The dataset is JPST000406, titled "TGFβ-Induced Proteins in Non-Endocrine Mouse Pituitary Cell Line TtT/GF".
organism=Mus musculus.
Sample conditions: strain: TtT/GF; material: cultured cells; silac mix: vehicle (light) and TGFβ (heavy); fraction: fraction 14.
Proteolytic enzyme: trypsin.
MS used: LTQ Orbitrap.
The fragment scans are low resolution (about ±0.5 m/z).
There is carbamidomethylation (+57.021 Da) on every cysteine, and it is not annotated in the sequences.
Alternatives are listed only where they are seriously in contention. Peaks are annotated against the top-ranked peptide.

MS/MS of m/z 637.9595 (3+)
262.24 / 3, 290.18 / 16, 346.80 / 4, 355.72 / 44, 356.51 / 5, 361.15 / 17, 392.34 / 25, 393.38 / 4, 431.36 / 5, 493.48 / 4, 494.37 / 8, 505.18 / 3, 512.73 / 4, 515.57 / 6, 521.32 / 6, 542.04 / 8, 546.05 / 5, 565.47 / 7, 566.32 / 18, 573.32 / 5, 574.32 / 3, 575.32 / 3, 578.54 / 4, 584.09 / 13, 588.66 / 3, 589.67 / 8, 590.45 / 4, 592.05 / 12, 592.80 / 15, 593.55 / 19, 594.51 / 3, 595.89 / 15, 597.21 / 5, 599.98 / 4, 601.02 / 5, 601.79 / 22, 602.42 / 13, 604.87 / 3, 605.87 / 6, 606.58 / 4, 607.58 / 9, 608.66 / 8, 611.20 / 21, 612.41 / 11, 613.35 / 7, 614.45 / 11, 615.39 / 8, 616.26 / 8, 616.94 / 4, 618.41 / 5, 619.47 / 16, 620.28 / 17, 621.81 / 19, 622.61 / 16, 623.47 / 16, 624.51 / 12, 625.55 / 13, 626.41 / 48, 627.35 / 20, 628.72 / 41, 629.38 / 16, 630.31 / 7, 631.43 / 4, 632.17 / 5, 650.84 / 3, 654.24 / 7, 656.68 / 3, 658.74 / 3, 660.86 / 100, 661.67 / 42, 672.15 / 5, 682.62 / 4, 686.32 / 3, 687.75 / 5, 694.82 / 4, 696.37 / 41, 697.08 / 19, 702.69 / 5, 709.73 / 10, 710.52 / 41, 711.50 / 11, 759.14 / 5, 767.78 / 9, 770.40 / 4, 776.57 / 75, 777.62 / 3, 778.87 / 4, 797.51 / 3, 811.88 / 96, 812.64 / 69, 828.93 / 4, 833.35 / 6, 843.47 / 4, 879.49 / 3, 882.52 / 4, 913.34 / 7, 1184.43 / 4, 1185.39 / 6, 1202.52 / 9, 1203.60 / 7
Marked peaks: 392.34 [y4], 710.52 [y7], 355.72 [y7²⁺], 882.52 [y9], 584.09 [y11²⁺], 660.86 [y13²⁺], 696.37 [y14²⁺], 776.57 [y15²⁺], 811.88 [y16²⁺], 290.18 [b2], 361.15 [b3], 521.32 [b4], 1202.52 [b11], 601.79 [b11²⁺], 592.80 [b11-H2O²⁺], 262.24 [a2], 393.38 [y4 iso1], 711.50 [y7 iso1], 1203.60 [b11 iso1]
Peptide call: CEACAPGHFGDPSK[Label:13C(6)]PGGR[Label:13C(6)]
Match confidence: 99%
Matched intensity: 41% | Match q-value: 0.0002